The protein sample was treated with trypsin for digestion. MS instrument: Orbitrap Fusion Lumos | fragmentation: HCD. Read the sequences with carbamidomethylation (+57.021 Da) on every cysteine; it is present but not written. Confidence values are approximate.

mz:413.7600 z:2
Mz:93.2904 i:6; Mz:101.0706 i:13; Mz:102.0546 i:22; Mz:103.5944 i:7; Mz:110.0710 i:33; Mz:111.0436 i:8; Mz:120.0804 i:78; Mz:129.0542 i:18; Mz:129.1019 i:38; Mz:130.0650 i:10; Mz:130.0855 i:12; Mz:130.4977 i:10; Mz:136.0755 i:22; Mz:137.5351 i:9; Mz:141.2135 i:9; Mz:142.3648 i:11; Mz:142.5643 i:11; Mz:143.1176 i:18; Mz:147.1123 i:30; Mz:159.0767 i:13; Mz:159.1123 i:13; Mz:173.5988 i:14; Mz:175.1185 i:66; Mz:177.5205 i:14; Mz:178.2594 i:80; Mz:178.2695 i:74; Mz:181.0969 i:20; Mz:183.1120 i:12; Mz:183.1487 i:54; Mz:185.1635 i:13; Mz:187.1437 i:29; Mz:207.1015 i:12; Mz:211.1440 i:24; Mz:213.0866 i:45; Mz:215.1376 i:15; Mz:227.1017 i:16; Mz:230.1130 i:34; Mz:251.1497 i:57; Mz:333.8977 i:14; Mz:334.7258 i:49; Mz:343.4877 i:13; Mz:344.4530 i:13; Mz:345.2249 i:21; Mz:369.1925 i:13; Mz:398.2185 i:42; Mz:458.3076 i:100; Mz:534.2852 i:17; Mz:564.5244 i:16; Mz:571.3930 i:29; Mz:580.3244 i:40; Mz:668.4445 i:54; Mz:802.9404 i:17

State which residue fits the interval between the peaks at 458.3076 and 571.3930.
Peak-to-peak difference 113.0854; matches leucine or isoleucine (L/I), residue mass 113.0841.

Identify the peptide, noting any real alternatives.
GTPLLAVR (99%)

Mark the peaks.
175.1185: y1, 345.2249: y3, 458.3076: y4, 571.3930: y5, 668.4445: y6, 334.7258: y6++, 159.0767: b2

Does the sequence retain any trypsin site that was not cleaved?
No missed sites.

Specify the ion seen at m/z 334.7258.
The signal at m/z 334.7258 is annotated y6++: the last 6 residues (PLLAVR), charge 2+.

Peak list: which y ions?
y1, y3, y4, y5 and y6.